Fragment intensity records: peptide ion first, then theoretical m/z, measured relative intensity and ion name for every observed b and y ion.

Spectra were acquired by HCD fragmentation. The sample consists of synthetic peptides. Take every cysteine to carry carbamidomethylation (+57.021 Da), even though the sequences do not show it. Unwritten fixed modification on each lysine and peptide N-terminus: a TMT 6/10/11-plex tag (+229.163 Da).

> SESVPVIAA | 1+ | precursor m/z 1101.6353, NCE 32
274.176	3	y3
317.202	5	b1
446.245	17	b2
470.297	8	y5
533.277	72	b3
632.345	100	b4
729.398	10	b5
828.466	26	b6
941.551	15	b7
1012.588	7	b8

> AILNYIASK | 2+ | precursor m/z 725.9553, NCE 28
301.207	76	b1
376.276	40	y1
414.291	100	b2
463.308	60	y2
527.375	76	b3
534.345	88	y3
641.418	52	b4
647.429	67	y4
804.482	54	b5
810.492	40	y5
917.566	42	b6
924.535	62	y6
988.603	26	b7
1037.619	58	y7
1075.635	14	b8
1150.703	30	y8

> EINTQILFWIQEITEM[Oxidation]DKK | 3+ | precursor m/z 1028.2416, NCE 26
359.213	12	b1
367.270	100	y2++
376.276	15	y1
424.784	4	y3++
472.297	12	b2
498.302	7	y4++
562.823	2	y5++
586.340	7	b3
613.347	9	y6++
669.889	12	y7++
687.387	3	b4
733.534	10	y2
734.410	5	y8++
798.439	11	y9++
815.446	21	b5
848.561	5	y3
854.981	8	y10++
928.530	33	b6
948.021	13	y11++
995.596	14	y4
1021.555	13	y12++
1041.614	38	b7
1078.097	12	y13++
1124.639	8	y5
1134.639	6	y14++
1188.683	41	b8
1198.669	4	y15++
1225.686	19	y6
1249.193	5	y16++
1306.214	7	y17++
1338.770	13	y7
1354.224	7	b18++
1362.756	10	y18++
1374.762	14	b9
1467.813	8	y8
1487.846	13	b10
1595.871	7	y9
1708.956	6	y10

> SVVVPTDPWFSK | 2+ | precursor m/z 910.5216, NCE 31
317.202	11	b1
376.276	8	y1
416.271	22	b2
463.308	11	y2
515.339	52	b3
603.821	3	y8++
610.376	9	y3
614.407	84	b4
653.356	2	y9++
796.456	2	y4
812.508	2	b6
893.508	100	y5
927.535	54	b7
1008.535	4	y6
1109.583	3	y7
1206.636	77	y8
1210.667	2	b9
1305.704	14	y9
1357.735	2	b10
1404.772	8	y10
1444.767	1	b11
1503.841	3	y11

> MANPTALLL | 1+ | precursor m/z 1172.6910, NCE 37
245.186	1	y2
361.211	58	b1
432.248	57	b2
546.291	100	b3
627.408	2	y6
643.344	13	b4
744.391	41	b5
815.428	45	b6
928.512	20	b7
1041.596	4	b8

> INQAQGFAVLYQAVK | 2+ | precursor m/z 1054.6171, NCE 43
343.254	62	b1
376.276	100	y1
457.297	71	b2
475.344	50	y2
546.381	47	y3
585.356	86	b3
656.393	52	b4
674.440	23	y4
784.451	40	b5
837.503	20	y5
841.473	46	b6
950.587	17	y6
988.541	45	b7
1049.656	5	y7
1059.578	50	b8
1120.693	5	y8
1158.647	27	b9
1271.731	11	b10
1324.783	3	y10
1434.794	4	b11
1562.853	3	b12

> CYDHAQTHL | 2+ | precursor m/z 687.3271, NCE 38
269.161	72	y2
370.208	19	y3
390.201	15	b1
403.179	60	b4++
438.697	28	b5++
498.267	6	y4
502.727	39	b6++
553.250	18	b7++
569.304	7	y5
621.780	6	b8++
668.291	100	b3
706.363	8	y6
805.350	49	b4
876.387	33	b5
1004.446	30	b6
1105.493	7	b7

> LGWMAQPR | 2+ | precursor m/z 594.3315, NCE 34
175.119	52	y1
272.172	47	y2
343.254	60	b1
400.276	38	b2
471.267	20	y4
586.355	100	b3
602.308	16	y5
717.396	85	b4
788.433	96	b5
845.409	99	y7
916.491	74	b6
1013.544	22	b7

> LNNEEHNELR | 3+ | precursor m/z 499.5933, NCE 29
175.119	22	y1
288.203	59	y2
334.677	92	y5++
343.254	13	b1
399.199	30	y6++
417.246	21	y3
457.297	29	b2
463.720	4	y7++
483.746	51	b6++
520.741	2	y8++
531.289	100	y4
540.767	37	b7++
571.340	66	b3
577.763	8	y9++
605.289	76	b8++
661.831	13	b9++
668.347	85	y5
700.383	74	b4
797.390	33	y6
829.425	73	b5
926.433	4	y7

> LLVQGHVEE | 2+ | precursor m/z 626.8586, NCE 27
277.103	1	y2
343.254	2	b1
376.171	3	y3
439.276	100	b6++
456.338	3	b2
488.811	56	b7++
513.230	3	y4
553.332	65	b8++
555.407	6	b3
570.252	4	y5
683.465	9	b4
698.310	1	y6
740.487	17	b5
877.546	9	b6
976.614	2	b7

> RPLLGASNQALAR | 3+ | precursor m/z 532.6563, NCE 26
175.119	75	y1
430.277	50	y4
519.817	25	b8++
558.336	25	y5
583.846	75	b9++
619.364	100	b10++
675.906	75	b11++
711.425	75	b12++
759.411	25	y7

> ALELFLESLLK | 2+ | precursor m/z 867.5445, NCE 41
301.207	62	b1
376.276	61	y1
414.291	39	b2
489.360	29	y2
543.334	100	b3
602.444	11	y3
656.418	62	b4
689.476	24	y4
803.486	53	b5
818.518	15	y5
916.570	22	b6
931.603	13	y6
1045.613	22	b7
1078.671	12	y7
1132.645	14	b8
1191.755	6	y8
1245.729	2	b9
1320.798	3	y9
1358.813	2	b10
1433.882	2	y10

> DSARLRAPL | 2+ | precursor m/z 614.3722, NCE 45
229.155	100	y2
300.192	12	y3
330.187	19	b4++
345.197	60	b1
432.229	19	b2
442.277	71	y8++
464.780	29	b6++
503.266	20	b3
548.825	15	b8++
569.377	16	y5
659.367	6	b4
772.451	10	b5
883.547	15	y8